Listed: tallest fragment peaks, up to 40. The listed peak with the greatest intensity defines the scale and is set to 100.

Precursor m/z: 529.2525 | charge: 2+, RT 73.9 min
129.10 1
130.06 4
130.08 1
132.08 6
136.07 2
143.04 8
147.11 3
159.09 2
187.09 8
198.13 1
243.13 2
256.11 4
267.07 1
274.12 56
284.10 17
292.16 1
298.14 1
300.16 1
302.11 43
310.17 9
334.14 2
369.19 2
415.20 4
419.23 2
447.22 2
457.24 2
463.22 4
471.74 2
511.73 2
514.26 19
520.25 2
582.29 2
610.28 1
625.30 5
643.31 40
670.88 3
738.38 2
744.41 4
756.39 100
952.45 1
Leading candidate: DWLEGFYK - confident
Monoisotopic mass: 1056.4916 Da | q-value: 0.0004
Marked peaks:
  147.11 y1
  310.17 y2
  457.24 y3
  514.26 y4
  643.31 y5
  756.39 y6
  471.74 y7^2+
  302.11 b2
  415.20 b3
  129.10 y1-18
  130.08 y1-17
  292.16 y2-18
  625.30 y5-18
  738.38 y6-18
  463.22 y7-17^2+
  284.10 b2-18
  274.12 a2
  520.25 parent-18^2+
  243.13 int. LE
  300.16 int. LEG
  334.14 int. EGF
  447.22 int. LEGF
  136.07 imm. Y
  159.09 imm. W

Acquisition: Species in the dataset: Yarrowia lipolytica and Rhodotorula toruloides. Sample details: strain: IFO0880; material: cells; method: label-free data-dependent acquisition, Orbitrap Fusion Lumos. Protease: trypsin. Fragmented by HCD.